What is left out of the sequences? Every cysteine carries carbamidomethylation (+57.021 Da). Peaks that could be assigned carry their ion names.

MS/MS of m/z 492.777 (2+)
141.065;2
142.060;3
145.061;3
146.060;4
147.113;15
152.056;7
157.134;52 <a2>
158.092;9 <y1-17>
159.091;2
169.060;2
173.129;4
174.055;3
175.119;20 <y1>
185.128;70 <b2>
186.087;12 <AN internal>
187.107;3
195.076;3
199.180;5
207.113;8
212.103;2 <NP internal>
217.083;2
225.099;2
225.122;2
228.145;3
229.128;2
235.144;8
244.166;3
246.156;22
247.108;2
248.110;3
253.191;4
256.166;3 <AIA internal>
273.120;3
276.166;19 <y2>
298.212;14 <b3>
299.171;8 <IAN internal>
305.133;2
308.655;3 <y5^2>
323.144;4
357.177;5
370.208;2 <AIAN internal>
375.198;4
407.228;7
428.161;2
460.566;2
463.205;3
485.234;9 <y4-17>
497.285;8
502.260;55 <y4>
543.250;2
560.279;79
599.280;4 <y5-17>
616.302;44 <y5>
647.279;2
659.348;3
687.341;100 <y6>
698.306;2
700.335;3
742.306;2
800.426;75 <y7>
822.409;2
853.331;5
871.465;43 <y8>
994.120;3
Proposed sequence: IAIANPETR
Reliability: 99%
Other contenders: none close
PTMs: none
Elemental formula: C42H73N13O14
Share of listed intensity explained: 68%
Bond coverage: 7 of 8
From protein: DMAP1-binding domain-containing protein (dip-2, A0A061AD00)
Position in protein: 1474-1482
Species: Caenorhabditis elegans
Order taken from the database: P6-E7

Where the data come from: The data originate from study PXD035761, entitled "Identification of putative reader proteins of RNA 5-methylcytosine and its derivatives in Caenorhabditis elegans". Origin (species): Caenorhabditis elegans. Conditions of this sample: material: whole worm lysate, RNA bait pulldown; time: gravid adult; medium: NGM plates with E. coli HB101. The protease here was trypsin. Acquired on Q Exactive. The peak lists were processed by MaxQuant, which moves fragments of known charge to their 1+ m/z.